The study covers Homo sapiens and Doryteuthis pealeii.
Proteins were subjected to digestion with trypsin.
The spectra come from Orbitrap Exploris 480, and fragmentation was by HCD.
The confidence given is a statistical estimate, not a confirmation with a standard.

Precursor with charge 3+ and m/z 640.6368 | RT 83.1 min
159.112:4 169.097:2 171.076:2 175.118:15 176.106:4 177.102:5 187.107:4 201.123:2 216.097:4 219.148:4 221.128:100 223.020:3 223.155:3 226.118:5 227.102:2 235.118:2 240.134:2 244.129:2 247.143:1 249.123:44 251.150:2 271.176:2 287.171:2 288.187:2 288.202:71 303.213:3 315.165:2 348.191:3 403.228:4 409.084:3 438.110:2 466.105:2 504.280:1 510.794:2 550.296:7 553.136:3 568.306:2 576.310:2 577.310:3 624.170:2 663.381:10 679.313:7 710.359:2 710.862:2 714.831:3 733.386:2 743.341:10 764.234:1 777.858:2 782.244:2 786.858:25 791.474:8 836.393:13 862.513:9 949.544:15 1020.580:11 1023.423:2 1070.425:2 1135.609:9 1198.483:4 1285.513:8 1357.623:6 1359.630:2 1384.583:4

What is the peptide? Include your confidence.
TFVSGAC[Cysteinyl]DASAKLFDIR (probable)

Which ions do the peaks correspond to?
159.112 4 int. VS-CO
169.097 2 int. VS-H2O
171.076 2 unknown
175.118 15 y1
176.106 4 unknown
177.102 5 unknown
187.107 4 int. VS
201.123 2 unknown
216.097 4 int. SGA
219.148 4 int. FV-CO
221.128 100 a2
223.020 3 unknown
223.155 3 unknown
226.118 5 int. VSG-H2O
227.102 2 unknown
235.118 2 unknown
240.134 2 unknown
244.129 2 int. VSG
247.143 1 int. FV
249.123 44 b2
251.150 2 unknown
271.176 2 y2-NH3
287.171 2 int. SAK
288.187 2 unknown
288.202 71 y2
303.213 3 unknown
315.165 2 int. VSGA
348.191 3 b3
403.228 4 y3
409.084 3 int. AC[Cysteinyl]D
438.110 2 int. SGAC[Cysteinyl]
466.105 2 int. GAC[Cysteinyl]D
504.280 1 int. KLFD
510.794 2 y9²⁺
550.296 7 y4
553.136 3 unknown
568.306 2 y10²⁺
576.310 2 unknown
577.310 3 unknown
624.170 2 unknown
663.381 10 y5
679.313 7 y11²⁺
710.359 2 unknown
710.862 2 unknown
714.831 3 y12²⁺
733.386 2 unknown
743.341 10 y13²⁺
764.234 1 unknown
777.858 2 y14-H2O²⁺
782.244 2 unknown
786.858 25 y14²⁺
791.474 8 y6
836.393 13 y15²⁺
862.513 9 y7
949.544 15 y8
1020.580 11 y9
1023.423 2 unknown
1070.425 2 unknown
1135.609 9 y10
1198.483 4 unknown
1285.513 8 unknown
1357.623 6 y11
1359.630 2 unknown
1384.583 4 unknown

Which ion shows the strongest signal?
You are looking at a2 at m/z 221.128, which corresponds to the first 2 residues (TF), charge 1+, minus CO.

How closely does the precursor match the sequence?
The m/z calculates to 640.6378, so the error is -1.6 ppm.

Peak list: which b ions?
b2 and b3.

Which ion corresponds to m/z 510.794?
What appears at m/z 510.794 is y9²⁺, namely the last 9 residues (ASAKLFDIR), charge 2+.